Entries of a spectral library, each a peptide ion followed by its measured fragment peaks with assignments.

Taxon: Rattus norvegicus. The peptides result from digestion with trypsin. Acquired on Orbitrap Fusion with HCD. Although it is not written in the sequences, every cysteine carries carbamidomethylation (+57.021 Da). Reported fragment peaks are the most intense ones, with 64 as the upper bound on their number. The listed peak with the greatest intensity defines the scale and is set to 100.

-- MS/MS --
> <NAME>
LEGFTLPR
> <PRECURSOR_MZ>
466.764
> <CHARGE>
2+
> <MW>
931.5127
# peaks
110.07  2 | 120.08  12 <imm. F> | 129.10  3
136.08  4 | 143.12  2 | 159.09  3
170.06  2 | 171.08  2 | 175.12  5 <y1>
177.10  2 | 197.13  2 | 215.14  43 <a2>
215.16  3 | 219.15  2 | 228.45  2
229.12  2 | 235.14  2 <y4-NH3(2+)> | 243.13  25 <b2>
255.14  8 <y2-NH3> | 272.17  11 <y2> | 300.16  7 <b3>
337.20  1 | 385.26  4 <y3> | 411.25  2
415.21  2 | 419.23  3 | 457.75  3
486.30  18 <y4> | 517.32  2 | 557.30  2
615.80  2 | 631.34  2 | 632.35  6
633.37  9 <y5> | 646.35  2 | 670.40  3
673.38  2 <y6-NH3> | 690.39  100 <y6> | 745.43  4
783.45  2 | 801.43  7 <y7-H2O> | 819.44  32 <y7>
955.59  2
Posterior probability: 99%

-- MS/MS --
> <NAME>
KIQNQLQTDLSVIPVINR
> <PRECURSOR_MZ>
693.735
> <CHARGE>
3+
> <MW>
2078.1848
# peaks
110.07  4 | 120.08  9 | 129.10  9
136.08  5 | 159.09  5 | 175.12  5 <y1>
197.13  3 <PV internal> | 200.14  3 <IN-CO internal> | 201.12  4 <LS internal>
217.08  3 <TD internal> | 228.13  4 <IN internal> | 299.69  14 <y5(2+)>
306.68  3 <b5(2+)> | 345.14  2 <QTD internal> | 363.22  3 <b6(2+)>
370.25  5 <b3> | 399.19  3 | 402.25  5 <y3>
427.25  5 <b7(2+)> | 469.26  3 <b8-NH3(2+)> | 501.31  4 <y4>
526.78  4 <b9-NH3(2+)> | 535.28  5 <b9(2+)> | 535.79  5 <b9(2+) M+1>
554.28  3 | 554.77  3 | 581.34  4 <y5-NH3>
598.37  100 <y5> | 603.80  7 | 604.31  5
612.34  6 <b5> | 617.33  5 | 617.83  5
626.34  8 <b11-H2O(2+)> | 635.34  6 <b11(2+)> | 653.34  7
675.88  2 <b12-H2O(2+)> | 691.80  3 | 700.79  3
708.41  3 | 711.45  30 <y6> | 725.44  7
746.38  6 | 752.83  3 | 785.40  5
792.88  3 | 810.53  12 | 811.52  4
836.45  2 <b7-NH3> | 841.96  2 | 853.49  9 <b7>
854.48  4 | 897.55  21 <y8> | 902.43  2
911.46  2 | 954.54  3 <b8> | 1010.63  4 <y9>
1069.57  15 <b9> | 1071.55  3 | 1125.64  3
1251.67  11 <b11-H2O> | 1269.68  4 <b11> | 1368.76  4 <b12>
1369.74  3
Posterior probability: 99%

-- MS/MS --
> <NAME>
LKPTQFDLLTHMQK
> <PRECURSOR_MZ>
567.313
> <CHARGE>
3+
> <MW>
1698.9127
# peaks
110.07  2 <imm. H> | 120.08  4 <imm. F> | 129.09  2
129.09  2 | 129.10  100 <y1-H2O> | 129.11  2
147.11  3 <y1> | 171.11  5 <PT-CO internal> | 181.10  2 <PT-H2O internal>
197.16  2 | 199.11  4 <PT internal> | 225.16  2 <b2-NH3>
228.44  2 | 230.11  2 <TQ internal> | 242.19  9 <b2>
257.16  1 <y2-H2O> | 258.15  2 <y2-NH3> | 275.17  2 <y2>
309.16  6 <PTQ-H2O internal> | 322.66  1 <y5(2+)> | 327.17  4 <PTQ internal>
371.24  1 | 406.21  4 <y3> | 435.75  2 <y7(2+)>
446.25  1 | 474.23  2 <PTQF internal> | 486.92  4 <y12(3+)>
487.25  5 <y12(3+) M+1> | 498.21  1 <THMQ internal> | 529.96  3
543.27  6 <y4> | 571.24  1 | 589.27  6
614.39  1 | 621.82  1 <y10-H2O(2+)> | 622.31  5 <y10-NH3(2+)>
630.83  2 <y10(2+)> | 644.32  11 <y5> | 656.82  3
677.84  2 | 681.35  7 <y11(2+)> | 686.34  2
702.35  2 <PTQFDL internal> | 720.87  4 <y12-H2O(2+)> | 721.37  6 <y12-NH3(2+)>
729.87  29 <y12(2+)> | 742.46  1 | 752.42  1
757.40  10 <y6> | 788.45  1 | 815.43  2
830.44  3 <b7> | 831.43  2 | 870.48  5 <y7>
898.47  1 | 943.53  1 <b8> | 985.51  8 <y8>
1035.51  1 | 1115.55  1 <y9-NH3> | 1132.58  9 <y9>
1184.56  2 | 1243.61  2 <y10-NH3> | 1260.65  5 <y10>
1361.69  3 <y11>
Posterior probability: 99%

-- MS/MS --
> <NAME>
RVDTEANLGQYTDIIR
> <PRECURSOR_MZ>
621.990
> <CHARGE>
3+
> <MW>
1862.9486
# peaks
110.07  15 | 133.04  13 | 136.08  95 <imm. Y>
175.12  23 <y1> | 186.09  16 <AN internal> | 187.11  13
228.44  12 | 260.25  11 | 342.17  12
353.05  12 | 401.29  13 <y3> | 427.73  19
470.23  14 <b9-NH3(2+)> | 516.31  24 <y4> | 601.29  29 <b5>
617.36  37 <y5> | 649.84  13 | 672.33  26 <b6>
777.36  15 | 780.42  67 <y6> | 786.37  100 <b7>
908.49  22 <y7> | 956.48  25 <b9> | 957.51  17
965.51  68 <y8> | 1084.55  16 <b10> | 1128.55  13
Posterior probability: 99%

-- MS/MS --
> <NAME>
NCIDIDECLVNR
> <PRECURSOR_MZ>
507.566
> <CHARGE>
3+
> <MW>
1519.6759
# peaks
112.80  5 | 116.02  7 | 120.08  32
129.07  5 | 129.10  9 | 132.08  11
133.04  43 <imm. C(cam)> | 135.09  5 | 136.08  14
143.08  6 | 171.08  10 | 175.12  31 <y1>
182.08  8 | 185.16  7 | 201.12  15 <ID-CO internal>
206.10  13 | 229.12  11 <ID internal> | 245.08  8 <DE internal>
246.13  6 <CI-CO internal> | 251.12  59 | 251.15  7
272.13  10 <y2-NH3> | 274.12  6 <CI internal> | 275.08  41 <b2>
279.12  19 | 289.16  29 <y2> | 290.16  7
297.15  6 | 350.15  8 | 354.18  6
371.20  5 <y3-NH3> | 388.17  20 <b3> | 388.23  100 <y3>
389.16  5 | 403.73  12 | 446.26  26
448.24  5 | 454.25  20 | 486.17  6
501.31  67 <y4> | 503.19  39 <b4> | 525.27  6
537.27  6 | 545.30  17 | 589.27  6
593.32  14 | 616.27  21 <b5> | 657.33  12
658.33  7 | 661.34  40 <y5> | 664.36  15
665.38  8 | 731.30  14 <b6> | 735.40  55
790.39  16 <y6> | 806.45  14 | 867.44  6
882.47  19 | 1003.38  5 | 1088.32  5
Posterior probability: 99%